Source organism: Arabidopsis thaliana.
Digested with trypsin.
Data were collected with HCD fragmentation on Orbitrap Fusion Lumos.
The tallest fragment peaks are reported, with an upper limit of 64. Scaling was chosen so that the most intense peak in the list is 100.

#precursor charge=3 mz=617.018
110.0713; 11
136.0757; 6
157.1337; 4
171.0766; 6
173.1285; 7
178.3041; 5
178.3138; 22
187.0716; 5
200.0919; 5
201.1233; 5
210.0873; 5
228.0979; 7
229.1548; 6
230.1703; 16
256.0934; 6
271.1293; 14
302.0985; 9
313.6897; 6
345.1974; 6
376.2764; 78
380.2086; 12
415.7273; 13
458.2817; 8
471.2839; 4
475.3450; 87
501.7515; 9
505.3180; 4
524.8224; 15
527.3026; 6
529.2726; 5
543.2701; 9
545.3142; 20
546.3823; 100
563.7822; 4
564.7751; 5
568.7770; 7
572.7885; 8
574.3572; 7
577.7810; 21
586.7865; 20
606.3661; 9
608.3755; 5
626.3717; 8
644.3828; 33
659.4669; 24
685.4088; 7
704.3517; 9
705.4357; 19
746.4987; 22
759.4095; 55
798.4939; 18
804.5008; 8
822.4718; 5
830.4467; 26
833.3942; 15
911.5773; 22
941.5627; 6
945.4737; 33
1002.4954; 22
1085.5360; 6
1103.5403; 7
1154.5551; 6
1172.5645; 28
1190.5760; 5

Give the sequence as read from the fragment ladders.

The precursor appears at m/z 617.018 with charge 3+; its neutral mass is 1848.032 Da.

Reading from the C-terminal end, the y series starts at water plus a proton (19.018):
y1 376.2764: +357.2586 = K(+229.16)
y2 475.3450: +99.0686 = V
y3 546.3823: +71.0373 = A
y4 659.4669: +113.0846 = L/I
y5 746.4987: +87.0318 = S
Between the last y ion and the whole peptide (MH+): 1102.54 = unidentified residues

b ladder (N-terminus first), start = proton (1.007):
b1 345.1974: +344.1901 = D with the terminal +229.16
b2 458.2817: +113.0843 = L/I
b3 545.3142: +87.0325 = S
b4 644.3828: +99.0686 = V
b5 759.4095: +115.0267 = D
b6 830.4467: +71.0372 = A
b7 945.4737: +115.0270 = D
b8 1002.4954: +57.0217 = G
b9 1103.5403: +101.0449 = T
b10 1190.5760: +87.0357 = S

Sequence matched: [TMT6plex]-DISVDADGTSLAVK[TMT6plex] (theoretical mass 1848.025 Da). The masses do not tell L from I, so that choice is not read from the ladders.

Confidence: 0.99
Fragment assignments: 173.13 -> int IS-CO, 187.07 -> int DA, 201.12 -> int IS, 230.17 -> tag ion, 302.10 -> int DAD, 345.20 -> b(1), 376.28 -> y(1), 458.28 -> b(2), 475.35 -> y(2), 527.30 -> b(3)-H2O, 545.31 -> b(3), 546.38 -> y(3), 626.37 -> b(4)-H2O, 644.38 -> b(4), 659.47 -> y(4), 746.50 -> y(5), 759.41 -> b(5), 830.45 -> b(6), 945.47 -> b(7), 1002.50 -> b(8), 1085.54 -> b(9)-H2O, 1103.54 -> b(9), 1172.56 -> b(10)-H2O, 1190.58 -> b(10)